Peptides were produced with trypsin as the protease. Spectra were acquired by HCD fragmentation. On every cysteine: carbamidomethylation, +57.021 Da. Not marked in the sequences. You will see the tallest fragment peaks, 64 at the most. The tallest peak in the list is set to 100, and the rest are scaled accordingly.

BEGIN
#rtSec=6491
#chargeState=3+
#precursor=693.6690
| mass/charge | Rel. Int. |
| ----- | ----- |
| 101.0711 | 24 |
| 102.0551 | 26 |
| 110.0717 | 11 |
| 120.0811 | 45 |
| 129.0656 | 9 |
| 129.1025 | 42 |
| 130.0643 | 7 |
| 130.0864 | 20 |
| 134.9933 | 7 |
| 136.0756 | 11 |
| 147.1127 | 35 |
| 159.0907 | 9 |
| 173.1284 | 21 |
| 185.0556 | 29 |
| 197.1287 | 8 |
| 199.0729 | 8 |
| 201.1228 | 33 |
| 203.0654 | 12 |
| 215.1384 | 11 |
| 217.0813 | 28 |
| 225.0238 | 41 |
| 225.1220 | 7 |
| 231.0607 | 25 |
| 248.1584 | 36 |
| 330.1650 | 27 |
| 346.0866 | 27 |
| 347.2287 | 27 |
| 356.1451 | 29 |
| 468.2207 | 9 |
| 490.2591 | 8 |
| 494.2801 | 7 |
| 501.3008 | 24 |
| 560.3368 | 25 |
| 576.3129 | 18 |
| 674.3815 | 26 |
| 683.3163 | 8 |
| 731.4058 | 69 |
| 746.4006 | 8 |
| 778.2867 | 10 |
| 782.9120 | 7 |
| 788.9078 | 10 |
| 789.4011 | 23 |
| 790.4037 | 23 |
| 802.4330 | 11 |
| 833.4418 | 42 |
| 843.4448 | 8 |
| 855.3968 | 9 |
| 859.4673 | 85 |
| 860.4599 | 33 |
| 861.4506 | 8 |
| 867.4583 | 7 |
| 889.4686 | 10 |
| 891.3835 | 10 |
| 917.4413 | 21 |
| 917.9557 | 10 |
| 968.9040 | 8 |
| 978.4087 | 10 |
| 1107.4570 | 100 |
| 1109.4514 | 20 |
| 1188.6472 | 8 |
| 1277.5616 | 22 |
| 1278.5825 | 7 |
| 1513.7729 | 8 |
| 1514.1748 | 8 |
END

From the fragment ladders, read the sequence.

The uncharged mass of the precursor at m/z 693.6690 (3+) is 2077.985 Da.

The y series goes from the C-terminus, and its starting value is water plus a proton (19.018):
y1 147.1127: +128.0949 = K
y2 248.1584: +101.0457 = T
y3 347.2287: +99.0703 = V
y 560.3368: +213.1081 = a gap that could be G + R, or N + V
y 674.3815: +114.0447 = N
y 731.4058: +57.0243 = G
y 802.4330: +71.0272 = A
y 859.4673: +57.0343 = G
Interval from the last y ion to the full peptide (MH+): 1219.53 = residues not identified by this step

Take a proton (1.007) as the start and read the b series from the N-terminus:
b2 231.0607: +230.0534 = tentatively D + D
b3 346.0866: +115.0259 = D
b 778.2867: +432.2001 = residues not identified by this step
b 891.3835: +113.0968 = L/I
b 978.4087: +87.0252 = S
b 1107.4570: +129.0483 = E
b 1277.5616: +170.1046 = a gap that could be A + V, or G + L/I

From b 1107.4570, y 859.4673 and the neutral mass: 113.08 = L/I

Sequence with mass gaps: [230.0534 Da]D[432.2001 Da]LSELGAGN[213.1081 Da]VTK. L = Leu or Ile.

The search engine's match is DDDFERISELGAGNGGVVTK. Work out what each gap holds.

The gap of 230.0534 is DD, calculated 230.054.
The gap of 432.2001 is FER, calculated 432.212.
The gap of 213.1081 is GGV, calculated 213.111.
The peptide's calculated mass is 2077.992 Da.

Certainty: very strong, 99%
Ion assignments: [(147.1127, "y1+"), (248.1584, "y2+"), (347.2287, "y3+"), (560.3368, "y6+"), (674.3815, "y7+"), (731.4058, "y8+"), (802.4330, "y9+"), (859.4673, "y10+"), (867.4583, "y17++"), (231.0607, "b2+"), (346.0866, "b3+"), (778.2867, "b6+"), (891.3835, "b7+"), (978.4087, "b8+"), (1107.4570, "b9+"), (1277.5616, "b11+"), (129.1025, "y1-H2O+"), (130.0864, "y1-NH3+"), (215.1384, "y4-NH3++"), (203.0654, "a2+"), (101.0711, "internal-GA-CO"), (129.0656, "internal-GA"), (173.1284, "internal-IS-CO"), (199.0729, "internal-SE-H2O"), (201.1228, "internal-IS"), (217.0813, "internal-SE"), (330.1650, "internal-ISE"), (102.0551, "Imm-E"), (120.0811, "Imm-F")]